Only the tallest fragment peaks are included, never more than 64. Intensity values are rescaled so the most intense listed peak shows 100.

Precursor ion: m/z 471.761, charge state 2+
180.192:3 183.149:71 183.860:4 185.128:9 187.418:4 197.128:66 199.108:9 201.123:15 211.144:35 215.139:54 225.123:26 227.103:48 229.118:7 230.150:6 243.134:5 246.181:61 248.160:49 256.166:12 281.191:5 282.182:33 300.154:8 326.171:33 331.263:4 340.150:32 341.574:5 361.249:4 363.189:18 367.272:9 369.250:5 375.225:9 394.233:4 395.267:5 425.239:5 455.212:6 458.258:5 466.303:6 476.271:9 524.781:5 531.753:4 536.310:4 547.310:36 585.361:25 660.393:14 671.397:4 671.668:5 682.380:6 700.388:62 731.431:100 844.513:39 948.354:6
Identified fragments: y2 246.181; y3 375.225; y5 585.361; y6 700.388; b2 243.134; y6-H2O 682.380; b2-H2O 225.123; b3-H2O 340.150; a2 215.139; int DLP 326.171; int DLPE 455.212
Candidate: ELDLPEVK
Assignment confidence: 99%
Chemical formula: C42H71N9O15
Species: Saccharomyces cerevisiae
Measured neutral mass: 941.507 Da

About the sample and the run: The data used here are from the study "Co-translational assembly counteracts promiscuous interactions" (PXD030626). Origin (species): Saccharomyces cerevisiae. Sample conditions: material: affinity pull-down eluate. The digesting enzyme was trypsin. Instrument for these spectra: Orbitrap Fusion Lumos. Peaks come from MaxQuant's processed lists, in which most multiply charged fragments are given as 1+.